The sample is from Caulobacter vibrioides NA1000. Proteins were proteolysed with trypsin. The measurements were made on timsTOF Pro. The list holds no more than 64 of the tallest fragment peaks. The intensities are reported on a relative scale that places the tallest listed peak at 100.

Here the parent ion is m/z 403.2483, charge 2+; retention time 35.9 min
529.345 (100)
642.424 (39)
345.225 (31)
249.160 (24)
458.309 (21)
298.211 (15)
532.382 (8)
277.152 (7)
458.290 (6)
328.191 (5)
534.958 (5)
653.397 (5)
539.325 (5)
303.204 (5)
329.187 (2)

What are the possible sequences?
YLAILGR (95%); or LYALGIR (5%)
Another sequence also explains some of the peaks.

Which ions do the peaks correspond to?
345.23 y3, 458.31 y4, 529.35 y5, 642.42 y6, 277.15 b2, 249.16 a2, 298.21 internal-LAI

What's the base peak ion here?
mz=529.345; ion=y5; description=the last 5 residues (AILGR), charge 1+